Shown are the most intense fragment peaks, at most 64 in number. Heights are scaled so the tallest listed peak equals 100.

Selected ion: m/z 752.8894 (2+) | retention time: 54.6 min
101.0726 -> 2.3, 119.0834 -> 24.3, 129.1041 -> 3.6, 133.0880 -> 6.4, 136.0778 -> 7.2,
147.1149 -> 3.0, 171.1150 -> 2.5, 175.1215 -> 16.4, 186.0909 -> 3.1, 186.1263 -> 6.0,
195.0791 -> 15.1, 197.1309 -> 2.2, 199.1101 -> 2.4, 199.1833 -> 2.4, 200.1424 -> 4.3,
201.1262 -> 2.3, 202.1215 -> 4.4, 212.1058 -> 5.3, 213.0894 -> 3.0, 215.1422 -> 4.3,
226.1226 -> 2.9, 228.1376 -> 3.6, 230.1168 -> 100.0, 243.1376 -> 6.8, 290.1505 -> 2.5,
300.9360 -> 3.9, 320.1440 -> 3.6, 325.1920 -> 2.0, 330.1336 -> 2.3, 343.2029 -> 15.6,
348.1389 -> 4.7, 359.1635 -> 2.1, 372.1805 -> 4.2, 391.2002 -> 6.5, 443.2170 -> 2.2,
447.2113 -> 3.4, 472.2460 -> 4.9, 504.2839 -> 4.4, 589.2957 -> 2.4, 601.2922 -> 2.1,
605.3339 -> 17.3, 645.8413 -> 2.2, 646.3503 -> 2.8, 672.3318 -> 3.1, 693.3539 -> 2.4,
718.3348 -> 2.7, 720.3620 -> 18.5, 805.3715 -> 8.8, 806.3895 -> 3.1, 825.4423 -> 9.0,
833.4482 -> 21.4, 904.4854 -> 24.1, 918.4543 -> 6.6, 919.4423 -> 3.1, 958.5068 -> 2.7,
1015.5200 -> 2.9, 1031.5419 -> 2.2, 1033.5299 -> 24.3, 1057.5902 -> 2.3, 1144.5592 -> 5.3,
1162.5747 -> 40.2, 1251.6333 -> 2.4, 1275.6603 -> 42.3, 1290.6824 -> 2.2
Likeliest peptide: TQIEEALDTLTDR
Estimated confidence: high
Other possibilities: none
Modifications: none | Chemical formula: C62H105N17O26 | Monoisotopic mass: 1503.7417 Da | Mass error: +15.0 ppm | Matched intensity: 71% | Cleavages seen: 11 of 12 | Observed mass: 1503.764 Da
Identified fragments:
101.0726	immonium Q
175.1215	y1
197.1309	internal-TL-H2O
202.1215	a2
212.1058	b2-H2O
213.0894	b2-NH3
215.1422	internal-TL
230.1168	b2
243.1376	internal-IE
290.1505	y2
325.1920	b3-H2O
330.1336	internal-EEA
343.2029	b3
372.1805	internal-IEE
391.2002	y3
443.2170	internal-IEEA
472.2460	b4
504.2839	y4
601.2922	b5
605.3339	y5
672.3318	b6
693.3539	y12-H2O++
720.3620	y6
833.4482	y7
904.4854	y8
1015.5200	y9-H2O
1033.5299	y9
1144.5592	y10-H2O
1162.5747	y10
1275.6603	y11
Probable co-eluting peptide: GSPTYGQWEGYILSEYNHR, 3+, precursor 753.03. Ions: y4 589.2957, y5 718.3348, y6 805.3715, y7 918.4543, y8 1031.5419, y10 1251.6333

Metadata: Sample conditions: material: bacterial cells; medium: meat simulation medium; time: exponential growth phase. The digesting enzyme was trypsin. Instrument: Q Exactive HF-X, HCD.